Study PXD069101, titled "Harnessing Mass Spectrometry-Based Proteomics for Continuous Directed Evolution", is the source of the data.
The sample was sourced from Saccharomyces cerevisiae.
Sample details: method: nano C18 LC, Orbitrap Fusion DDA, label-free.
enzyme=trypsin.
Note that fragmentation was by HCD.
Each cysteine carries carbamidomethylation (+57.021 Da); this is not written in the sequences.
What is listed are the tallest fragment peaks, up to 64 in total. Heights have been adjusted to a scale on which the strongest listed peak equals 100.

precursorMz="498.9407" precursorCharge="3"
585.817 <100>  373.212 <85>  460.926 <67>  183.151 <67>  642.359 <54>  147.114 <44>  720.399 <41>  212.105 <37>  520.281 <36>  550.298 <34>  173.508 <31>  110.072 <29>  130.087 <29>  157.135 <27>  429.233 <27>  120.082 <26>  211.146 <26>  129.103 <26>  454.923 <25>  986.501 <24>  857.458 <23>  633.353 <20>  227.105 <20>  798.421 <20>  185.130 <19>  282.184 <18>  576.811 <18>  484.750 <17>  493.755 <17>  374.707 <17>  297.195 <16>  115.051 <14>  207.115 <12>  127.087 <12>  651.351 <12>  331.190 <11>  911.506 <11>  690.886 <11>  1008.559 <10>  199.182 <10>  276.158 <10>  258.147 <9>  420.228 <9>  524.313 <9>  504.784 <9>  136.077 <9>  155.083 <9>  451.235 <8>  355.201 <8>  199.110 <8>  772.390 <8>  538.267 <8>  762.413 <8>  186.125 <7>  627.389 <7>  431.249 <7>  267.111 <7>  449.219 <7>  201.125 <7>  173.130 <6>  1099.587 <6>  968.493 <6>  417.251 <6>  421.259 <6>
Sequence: GGPLAIEHSIFPEK
ID confidence: near certain
Mods: none | Elemental formula: C69H107N17O20 | Explained intensity: 81% | Cleavages seen: 11 of 13 | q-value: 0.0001 | Taxon: Saccharomyces cerevisiae | Measured neutral mass: 1493.800 Da
What each peak is: 147.114 (y1); 276.158 (y2); 373.212 (y3); 520.281 (y4); 720.399 (y6); 857.458 (y7); 429.233 (y7^2); 986.501 (y8); 493.755 (y8^2); 1099.587 (y9); 550.298 (y9^2); 585.817 (y10^2); 642.359 (y11^2); 690.886 (y12^2); 460.926 (y12^3); 115.051 (b2); 212.105 (b3); 129.103 (y1-H2O); 130.087 (y1-NH3); 258.147 (y2-H2O); 355.201 (y3-H2O); 420.228 (y7-H2O^2); 968.493 (y8-H2O); 484.750 (y8-H2O^2); 576.811 (y10-H2O^2); 633.353 (y11-H2O^2); 127.087 (internal GP-CO); 155.083 (internal GP); 157.135 (internal LA-CO); 173.130 (internal SI-CO); 183.151 (internal PL-CO); 185.130 (internal LA); 199.110 (internal PE-CO); 201.125 (internal SI); 211.146 (internal PL); 227.105 (internal PE); 267.111 (internal EH); 282.184 (internal PLA); 451.235 (internal AIEH); 524.313 (internal PLAIE); 110.072 (immonium H); 120.082 (immonium F)